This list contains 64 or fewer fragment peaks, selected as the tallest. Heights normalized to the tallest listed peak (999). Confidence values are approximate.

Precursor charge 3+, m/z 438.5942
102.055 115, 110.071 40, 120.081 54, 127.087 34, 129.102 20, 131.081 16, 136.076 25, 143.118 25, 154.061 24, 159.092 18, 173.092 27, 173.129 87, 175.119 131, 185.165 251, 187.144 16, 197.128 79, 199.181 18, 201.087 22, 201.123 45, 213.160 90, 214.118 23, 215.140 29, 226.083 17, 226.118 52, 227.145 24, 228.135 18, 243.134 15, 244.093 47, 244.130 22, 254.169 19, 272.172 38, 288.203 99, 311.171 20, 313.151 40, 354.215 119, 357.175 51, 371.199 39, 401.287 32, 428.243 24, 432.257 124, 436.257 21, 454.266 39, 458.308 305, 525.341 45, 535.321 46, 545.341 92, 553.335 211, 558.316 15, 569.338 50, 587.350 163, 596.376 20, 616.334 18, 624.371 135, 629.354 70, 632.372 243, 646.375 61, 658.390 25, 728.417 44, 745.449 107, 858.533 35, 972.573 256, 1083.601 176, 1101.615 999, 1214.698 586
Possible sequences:
* VLENLVAFRPR 99%
Formula: C60H100N18O15 | Monoisotopic mass: 1312.7616 Da | Precursor error: -0.6 ppm | Share of listed intensity explained: 56% | Backbone bonds with an ion: 8 of 10 | Taxon: Pseudomonas aeruginosa | Order not shown by the fragments: A7-R9
Interpreted peaks:
| m/z | ion |
|---|---|
| 102.055 | immonium E |
| 120.081 | immonium F |
| 175.119 | y1 |
| 185.165 | a2 |
| 213.160 | b2 |
| 215.140 | int LE-CO |
| 226.083 | int EN-H2O |
| 228.135 | int NL |
| 243.134 | int LE |
| 244.093 | int EN |
| 272.172 | y2 |
| 357.175 | int LEN |
| 558.316 | y4-NH3 |
| 629.354 | y5-NH3 |
| 646.375 | y5 |
| 728.417 | y6-NH3 |
| 745.449 | y6 |
| 858.533 | y7 |
| 972.573 | y8 |
| 1083.601 | y9-H2O |
| 1101.615 | y9 |
| 1214.698 | y10 |

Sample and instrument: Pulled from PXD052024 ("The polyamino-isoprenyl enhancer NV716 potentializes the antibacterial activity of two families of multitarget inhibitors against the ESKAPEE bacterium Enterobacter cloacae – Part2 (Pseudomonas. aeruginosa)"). The biological material was derived from Pseudomonas aeruginosa BWHPSA046. Lysate (1 mg/mL) incubated with CyC32yne 200 µM or DMSO overnight; click reaction with desthiobiotin-PEG3-azide; acetone precipitation; streptavidin enrichment; in-gel trypsin digestion; nanoLC-MS/MS on Q Exactive Plus (HCD). Sample conditions: strain: PAO1; material: total cell lysate; extract: streptavidin enrichment of desthiobiotin-clicked proteins. The protease used was trypsin. Run on Q Exactive Plus. These are deconvoluted peaks, so an ion of higher charge, the precursor included, can appear at its 1+ m/z.